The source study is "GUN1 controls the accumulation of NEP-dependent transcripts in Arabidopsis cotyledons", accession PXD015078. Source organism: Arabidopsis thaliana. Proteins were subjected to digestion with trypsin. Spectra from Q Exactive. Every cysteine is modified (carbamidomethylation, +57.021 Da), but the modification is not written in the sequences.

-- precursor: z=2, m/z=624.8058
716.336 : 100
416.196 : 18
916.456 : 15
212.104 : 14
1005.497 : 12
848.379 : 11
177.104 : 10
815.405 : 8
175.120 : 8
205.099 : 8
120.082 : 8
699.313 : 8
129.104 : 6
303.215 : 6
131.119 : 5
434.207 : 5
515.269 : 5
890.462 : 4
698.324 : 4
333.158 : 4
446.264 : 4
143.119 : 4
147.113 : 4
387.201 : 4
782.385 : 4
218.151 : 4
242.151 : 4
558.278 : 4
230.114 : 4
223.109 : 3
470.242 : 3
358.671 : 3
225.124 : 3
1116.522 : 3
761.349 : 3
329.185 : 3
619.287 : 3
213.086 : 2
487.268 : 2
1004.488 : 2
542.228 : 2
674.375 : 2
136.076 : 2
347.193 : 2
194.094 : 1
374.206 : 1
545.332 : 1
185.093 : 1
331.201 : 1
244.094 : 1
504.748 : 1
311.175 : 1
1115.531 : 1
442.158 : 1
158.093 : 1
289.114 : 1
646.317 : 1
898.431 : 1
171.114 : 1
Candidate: GFQTVPSNNER
Match probability: 99%
Modified residues: none; Precursor error: +6.1 ppm; Intensity explained: 67%
Fragment annotation: 120.082 immonium F, 158.093 y1-NH3, 175.120 y1, 177.104 a2, 185.093 internal-PS, 205.099 b2, 212.104 internal-QT-H2O, 230.114 internal-QT, 244.094 internal-NE, 311.175 internal-QTV-H2O, 329.185 internal-QTV, 333.158 b3, 358.671 y6 2+, 416.196 b4-H2O, 434.207 b4, 515.269 b5-H2O, 542.228 internal-PSNNE, 619.287 y5, 698.324 y6-H2O, 699.313 y6-NH3, 716.336 y6, 815.405 y7, 916.456 y8